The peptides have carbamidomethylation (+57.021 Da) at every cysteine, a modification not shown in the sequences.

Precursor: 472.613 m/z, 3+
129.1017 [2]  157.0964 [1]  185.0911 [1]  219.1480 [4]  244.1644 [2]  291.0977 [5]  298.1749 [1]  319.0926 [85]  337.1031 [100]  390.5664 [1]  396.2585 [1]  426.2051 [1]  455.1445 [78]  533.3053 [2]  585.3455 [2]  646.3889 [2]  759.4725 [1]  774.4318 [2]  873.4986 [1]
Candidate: FVPAKVLTDAINK
Certainty: 90%
Theoretical neutral mass: 1414.8184 Da; Explained intensity: 4%; Backbone bonds with an ion: 3 of 12; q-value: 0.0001; Neutral mass: 1414.817 Da; Residues whose order the peaks leave open: F1-V2, P3-K5, L7-K13
Peaks accounted for: y7 = 774.4318, y8 +V = 873.4986, y11^2 +PAK = 585.3455, y11^3 = 390.5664, y1-H2O = 129.1017, a2 = 219.1480
Another precursor seems to contribute: SPIIAAFPK, 2+, precursor 472.28. Ions: b2 = 185.0911, y2 = 244.1644, b3 = 298.1749, y5 = 533.3053, y6 = 646.3889, y7 = 759.4725

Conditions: Enzyme used for proteolysis: trypsin. Instrument used: Orbitrap Fusion Lumos. Fragmentation used: HCD.